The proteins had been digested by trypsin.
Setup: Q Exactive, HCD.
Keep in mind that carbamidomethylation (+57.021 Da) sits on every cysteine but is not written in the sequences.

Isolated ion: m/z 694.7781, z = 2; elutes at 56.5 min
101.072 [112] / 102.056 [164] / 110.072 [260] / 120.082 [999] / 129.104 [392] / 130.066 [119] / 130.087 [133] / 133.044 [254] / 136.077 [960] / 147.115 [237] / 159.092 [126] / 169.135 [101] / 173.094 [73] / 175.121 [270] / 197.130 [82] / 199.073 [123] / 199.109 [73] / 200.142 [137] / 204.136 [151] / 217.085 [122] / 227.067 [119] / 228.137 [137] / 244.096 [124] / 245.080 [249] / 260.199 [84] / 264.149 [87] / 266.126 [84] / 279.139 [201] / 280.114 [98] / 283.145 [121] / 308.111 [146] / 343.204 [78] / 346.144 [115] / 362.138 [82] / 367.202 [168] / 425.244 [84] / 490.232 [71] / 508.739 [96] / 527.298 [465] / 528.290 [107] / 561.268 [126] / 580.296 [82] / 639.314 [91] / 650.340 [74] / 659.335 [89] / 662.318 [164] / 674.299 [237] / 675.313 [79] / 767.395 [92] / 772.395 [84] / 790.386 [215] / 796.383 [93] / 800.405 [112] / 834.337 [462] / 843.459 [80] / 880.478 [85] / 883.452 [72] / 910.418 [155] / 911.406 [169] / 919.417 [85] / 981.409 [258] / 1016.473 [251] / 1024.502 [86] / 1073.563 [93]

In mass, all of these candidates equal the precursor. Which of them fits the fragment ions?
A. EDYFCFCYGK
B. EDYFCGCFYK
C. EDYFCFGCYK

Selected: A, EDYFCFCYGK. The matched b and y ions number 7 for A, 5 for B and 5 for C.

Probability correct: 0.99
Peaks accounted for:
ion	m/z
a(1)	102.056
Imm-F	120.082
y(1)-H2O	129.104
y(1)-NH3	130.087
Imm-C(cam)	133.044
Imm-Y	136.077
y(1)	147.115
y(2)	204.136
a(2)	217.085
b(2)-H2O	227.067
b(2)	245.080
y(3)	367.202
y(5)	674.299
y(6)	834.337
y(7)	981.409